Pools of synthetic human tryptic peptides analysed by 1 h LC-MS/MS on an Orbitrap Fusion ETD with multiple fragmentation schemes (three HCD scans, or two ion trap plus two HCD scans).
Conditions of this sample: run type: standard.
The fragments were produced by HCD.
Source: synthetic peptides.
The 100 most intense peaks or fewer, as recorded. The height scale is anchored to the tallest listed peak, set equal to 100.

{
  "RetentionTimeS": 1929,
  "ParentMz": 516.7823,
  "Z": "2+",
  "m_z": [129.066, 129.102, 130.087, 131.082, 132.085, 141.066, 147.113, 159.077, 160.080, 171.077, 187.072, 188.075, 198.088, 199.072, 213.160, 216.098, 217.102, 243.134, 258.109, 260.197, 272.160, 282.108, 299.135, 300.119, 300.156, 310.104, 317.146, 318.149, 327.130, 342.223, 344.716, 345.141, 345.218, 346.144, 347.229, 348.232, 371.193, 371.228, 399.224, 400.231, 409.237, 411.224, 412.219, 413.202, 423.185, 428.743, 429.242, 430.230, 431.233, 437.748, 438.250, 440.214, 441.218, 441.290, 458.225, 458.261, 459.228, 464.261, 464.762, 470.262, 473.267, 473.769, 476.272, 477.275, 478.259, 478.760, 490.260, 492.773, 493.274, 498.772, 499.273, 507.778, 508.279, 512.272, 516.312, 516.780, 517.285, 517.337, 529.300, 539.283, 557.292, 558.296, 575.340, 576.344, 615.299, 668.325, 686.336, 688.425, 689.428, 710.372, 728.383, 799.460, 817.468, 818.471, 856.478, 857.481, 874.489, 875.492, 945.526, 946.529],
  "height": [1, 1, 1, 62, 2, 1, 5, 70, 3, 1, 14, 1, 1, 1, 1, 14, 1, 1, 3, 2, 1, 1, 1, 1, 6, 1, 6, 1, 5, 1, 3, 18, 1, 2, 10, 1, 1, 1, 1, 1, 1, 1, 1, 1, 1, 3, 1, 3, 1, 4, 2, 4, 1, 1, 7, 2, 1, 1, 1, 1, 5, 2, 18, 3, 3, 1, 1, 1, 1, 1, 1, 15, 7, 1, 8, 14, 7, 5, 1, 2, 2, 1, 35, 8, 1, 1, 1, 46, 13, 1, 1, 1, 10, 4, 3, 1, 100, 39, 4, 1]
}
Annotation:
m/z 147.113: y1 +K
m/z 260.197: y2 +L
m/z 347.229: y3 +S
m/z 476.272: y4 +E
m/z 575.340: y5 +V
m/z 688.425: y6 +L
m/z 344.716: y6^2+
m/z 817.468: y7 +E
m/z 409.237: y7^2+
m/z 874.489: y8 +G
m/z 437.748: y8^2+
m/z 945.526: y9 +A
m/z 473.267: y9^2+
m/z 159.077: b2 +SA
m/z 216.098: b3 +G
m/z 345.141: b4 +E
m/z 458.225: b5 +L
m/z 557.292: b6 +V
m/z 686.336: b7 +E
m/z 129.102: y1-18
m/z 130.087: y1-17
m/z 458.261: y4-18
m/z 799.460: y7-18
m/z 856.478: y8-18
m/z 428.743: y8-18^2+
m/z 464.261: y9-18^2+
m/z 141.066: b2-18
m/z 198.088: b3-18
m/z 327.130: b4-18
m/z 440.214: b5-18
m/z 539.283: b6-18
m/z 668.325: b7-18
m/z 131.082: a2
m/z 317.146: a4
m/z 430.230: a5
m/z 529.300: a6
m/z 507.778: prec-18^2+
m/z 516.780: prec^2+
m/z 129.066: internal AG
m/z 187.072: internal GE
m/z 213.160: internal LV
m/z 243.134: internal EL
m/z 258.109: internal AGE
m/z 300.156: internal GEL
m/z 371.193: internal AGEL
m/z 399.224: internal GELV
m/z 132.085: a2 isotope
m/z 160.080: b2 isotope
m/z 188.075: internal GE isotope
m/z 217.102: b3 isotope
m/z 318.149: a4 isotope
m/z 345.218: y6^2+ isotope
m/z 346.144: b4 isotope
m/z 348.232: y3 isotope
m/z 429.242: y8-18^2+ isotope
m/z 431.233: a5 isotope
m/z 438.250: y8^2+ isotope
m/z 441.218: b5-18 isotope
m/z 459.228: b5 isotope
m/z 464.762: y9-18^2+ isotope
m/z 473.769: y9^2+ isotope
m/z 477.275: y4 isotope
m/z 508.279: prec-18^2+ isotope
m/z 517.285: prec^2+ isotope
m/z 558.296: b6 isotope
m/z 576.344: y5 isotope
m/z 689.428: y6 isotope
m/z 818.471: y7 isotope
m/z 857.481: y8-18 isotope
m/z 875.492: y8 isotope
m/z 946.529: y9 isotope
What it could be:
1. SAGELVESLK [0.99]
Modifications: none; Calculated mass: 1031.5499 Da; Mass error: +0.2 ppm; Cleavages seen: 9 of 9; Order not fixed by the main ion series: none